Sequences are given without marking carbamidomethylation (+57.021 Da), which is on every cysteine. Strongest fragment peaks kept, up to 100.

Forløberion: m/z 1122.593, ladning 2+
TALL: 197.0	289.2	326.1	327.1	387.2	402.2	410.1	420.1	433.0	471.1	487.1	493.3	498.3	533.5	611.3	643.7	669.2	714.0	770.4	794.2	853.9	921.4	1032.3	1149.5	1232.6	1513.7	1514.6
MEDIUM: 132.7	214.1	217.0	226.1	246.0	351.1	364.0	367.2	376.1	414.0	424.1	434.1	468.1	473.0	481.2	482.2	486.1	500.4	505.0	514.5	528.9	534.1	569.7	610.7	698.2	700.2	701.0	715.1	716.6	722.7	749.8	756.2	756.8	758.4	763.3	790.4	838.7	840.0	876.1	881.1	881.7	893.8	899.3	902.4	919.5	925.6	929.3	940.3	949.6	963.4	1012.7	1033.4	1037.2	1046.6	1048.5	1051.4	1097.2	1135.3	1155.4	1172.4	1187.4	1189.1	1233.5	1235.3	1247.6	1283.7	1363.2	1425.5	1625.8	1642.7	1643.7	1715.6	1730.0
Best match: IICQSEPAISIICLITGEAR
ID confidence: 0.99
Bond coverage: 10 of 19; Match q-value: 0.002; From protein: Methylglyoxal synthase (mgsA, Q10YJ6); Location: 47-66
Labelled peaks: 246.0 [y2], 533.5 [y5], 919.5 [y8], 1032.3 [y9], 1232.6 [y11], 1513.7 [y14], 1642.7 [y15], 1730.0 [y16], 929.3 [y17++], 387.2 [b3], 899.3 [b8], 414.0 [y4-H2O], 902.4 [y8-NH3], 1625.8 [y15-NH3], 498.3 [b4-NH3], 1033.4 [y9 13C], 1233.5 [y11 13C], 1514.6 [y14 13C], 1643.7 [y15 13C]

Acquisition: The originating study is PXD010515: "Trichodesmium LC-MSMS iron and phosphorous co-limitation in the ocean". Source organism: Trichodesmium erythraeum IMS101. The protease here was trypsin. Acquired on Orbitrap Fusion. Fragments were measured at unit resolution, so match them within 0.5 m/z.